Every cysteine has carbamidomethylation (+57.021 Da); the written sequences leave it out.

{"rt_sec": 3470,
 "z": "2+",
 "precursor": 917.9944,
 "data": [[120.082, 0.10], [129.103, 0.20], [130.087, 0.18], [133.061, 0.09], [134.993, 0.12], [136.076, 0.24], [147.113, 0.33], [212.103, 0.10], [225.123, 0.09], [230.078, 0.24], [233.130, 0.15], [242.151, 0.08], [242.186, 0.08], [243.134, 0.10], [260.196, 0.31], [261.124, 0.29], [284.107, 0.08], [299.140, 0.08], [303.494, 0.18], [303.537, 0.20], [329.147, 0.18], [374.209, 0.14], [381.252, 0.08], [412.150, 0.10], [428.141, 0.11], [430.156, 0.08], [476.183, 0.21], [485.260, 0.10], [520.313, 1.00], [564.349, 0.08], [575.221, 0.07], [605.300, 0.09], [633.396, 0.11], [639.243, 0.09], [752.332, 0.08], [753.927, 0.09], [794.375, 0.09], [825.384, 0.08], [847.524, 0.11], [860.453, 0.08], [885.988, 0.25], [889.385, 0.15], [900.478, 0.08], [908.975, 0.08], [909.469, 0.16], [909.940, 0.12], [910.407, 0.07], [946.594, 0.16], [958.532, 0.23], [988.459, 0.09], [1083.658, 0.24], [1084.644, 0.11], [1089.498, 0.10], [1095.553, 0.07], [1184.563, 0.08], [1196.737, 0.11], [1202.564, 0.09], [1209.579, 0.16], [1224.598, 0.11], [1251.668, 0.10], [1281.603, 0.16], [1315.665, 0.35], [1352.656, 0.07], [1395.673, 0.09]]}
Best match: DNVM(ox)YIHVTLIPYIK
Est. probability: 99%
Modified residues: oxidation on M4; Formula: C86H135N19O23S; Monoisotopic mass: 1833.9699 Da; Mass error: +2.4 ppm; Intensity explained: 65%; Measured neutral mass: 1833.974 Da; Order not shown by the fragments: D1-N2, P12-Y13
Fragment ions: y1 = 147.113, y2 = 260.196, y4 = 520.313, y5 = 633.396, y7 = 847.524, y8 = 946.594, y9 = 1083.658, y10 = 1196.737, y12²⁺ = 753.927, b2 = 230.078, b3 = 329.147, b4 = 476.183, b5 = 639.243, b6 = 752.332, b7 = 889.385, b8 = 988.459, b9 = 1089.498, b10 = 1202.564, b11 = 1315.665, y1-H2O = 129.103, y1-NH3 = 130.087, y2-H2O = 242.186, b7-CH4SO = 825.384, b10-H2O = 1184.563, b11-CH4SO = 1251.668, b12-NH3 = 1395.673, prec-CH4SO²⁺ = 885.988, prec-H2O²⁺ = 908.975, prec-NH3²⁺ = 909.469, int PY-CO = 233.130, int PY = 261.124, int IPY = 374.209, Y immonium = 136.076

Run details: Biological source: Cohnella sp. Conditions of this sample: strain: 56 VKM B-36720; genome: JAZDQE000000000; material: culture supernatant (secretome); extract: in-gel tryptic digest. Digestion protease: trypsin. Instrument and fragmentation method: Q Exactive HF, HCD.